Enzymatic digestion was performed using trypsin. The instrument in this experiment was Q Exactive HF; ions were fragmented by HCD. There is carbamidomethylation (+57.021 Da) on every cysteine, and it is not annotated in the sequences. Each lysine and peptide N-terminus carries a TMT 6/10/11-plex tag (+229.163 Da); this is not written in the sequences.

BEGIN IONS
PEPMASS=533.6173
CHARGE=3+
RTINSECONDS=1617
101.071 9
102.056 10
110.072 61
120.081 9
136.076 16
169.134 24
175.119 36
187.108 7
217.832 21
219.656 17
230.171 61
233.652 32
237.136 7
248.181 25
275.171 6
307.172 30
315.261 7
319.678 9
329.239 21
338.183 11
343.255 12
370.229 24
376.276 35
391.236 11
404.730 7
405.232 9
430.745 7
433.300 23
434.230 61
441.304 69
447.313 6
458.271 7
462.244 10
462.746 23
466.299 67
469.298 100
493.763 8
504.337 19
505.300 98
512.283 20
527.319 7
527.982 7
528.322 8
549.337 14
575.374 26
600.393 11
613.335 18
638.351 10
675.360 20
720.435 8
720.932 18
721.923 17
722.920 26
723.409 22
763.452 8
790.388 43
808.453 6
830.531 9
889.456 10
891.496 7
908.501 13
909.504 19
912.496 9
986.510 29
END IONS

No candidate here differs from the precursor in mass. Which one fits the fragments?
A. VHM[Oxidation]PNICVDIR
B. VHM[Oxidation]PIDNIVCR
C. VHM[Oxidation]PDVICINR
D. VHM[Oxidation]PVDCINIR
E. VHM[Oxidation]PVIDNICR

The answer is D, VHM[Oxidation]PVDCINIR. How many b and y ions does each candidate match? 9 for A, 9 for B, 12 for C, 14 for D and 11 for E.

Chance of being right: 99%
Annotation: 110.072 is immonium H | 175.119 is y1 | 230.171 is tag ion | 233.652 is b2++ | 307.172 is b3++ | 329.239 is b1 | 338.183 is y5++ | 405.232 is b5++ | 462.746 is b6++ | 466.299 is b2 | 493.763 is y8++ | 512.283 is prec-CH4SO+++ | 549.337 is b3-CH4SO | 613.335 is b3 | 675.360 is y5 | 790.388 is y6 | 889.456 is y7 | 986.510 is y8